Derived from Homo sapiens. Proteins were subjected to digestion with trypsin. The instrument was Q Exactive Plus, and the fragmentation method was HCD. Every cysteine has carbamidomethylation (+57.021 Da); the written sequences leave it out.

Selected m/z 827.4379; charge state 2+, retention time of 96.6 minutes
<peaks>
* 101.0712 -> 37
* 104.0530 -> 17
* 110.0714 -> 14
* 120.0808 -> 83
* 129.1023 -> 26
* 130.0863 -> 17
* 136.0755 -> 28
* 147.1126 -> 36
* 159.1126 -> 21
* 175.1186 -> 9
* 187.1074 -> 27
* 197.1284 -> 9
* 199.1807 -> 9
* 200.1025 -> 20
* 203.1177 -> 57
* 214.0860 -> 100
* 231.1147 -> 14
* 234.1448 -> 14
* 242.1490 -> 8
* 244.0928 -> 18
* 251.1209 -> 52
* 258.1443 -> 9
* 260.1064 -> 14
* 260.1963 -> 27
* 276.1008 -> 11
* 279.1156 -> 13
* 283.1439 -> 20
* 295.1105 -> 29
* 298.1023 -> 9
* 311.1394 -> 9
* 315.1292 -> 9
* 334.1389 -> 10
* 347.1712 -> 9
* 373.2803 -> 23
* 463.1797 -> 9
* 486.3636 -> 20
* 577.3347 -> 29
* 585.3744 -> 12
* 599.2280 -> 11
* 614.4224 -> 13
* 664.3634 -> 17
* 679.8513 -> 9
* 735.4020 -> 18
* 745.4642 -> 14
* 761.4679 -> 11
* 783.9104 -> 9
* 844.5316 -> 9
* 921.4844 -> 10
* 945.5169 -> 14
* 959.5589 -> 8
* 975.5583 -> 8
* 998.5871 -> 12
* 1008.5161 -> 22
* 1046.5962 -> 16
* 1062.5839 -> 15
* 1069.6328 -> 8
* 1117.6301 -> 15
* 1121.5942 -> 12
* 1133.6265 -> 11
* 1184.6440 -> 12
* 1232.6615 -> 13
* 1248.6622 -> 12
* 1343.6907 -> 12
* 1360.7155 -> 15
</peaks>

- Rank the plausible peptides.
  SVAQFLSWASPFVSK (confidence 0.99)

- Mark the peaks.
  101.0712 is Imm-Q, 120.0808 is Imm-F, 129.1023 is y1-H2O, 130.0863 is y1-NH3, 147.1126 is y1, 159.1126 is a2, 187.1074 is b2, 234.1448 is y2, 258.1443 is b3, 347.1712 is int. AQF, 577.3347 is y5, 664.3634 is y6, 735.4020 is y7, 783.9104 is y14^2, 921.4844 is y8, 1008.5161 is y9, 1121.5942 is y10

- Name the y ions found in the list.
  y1, y2, y5, y6, y7, y8, y9, y10 and y14.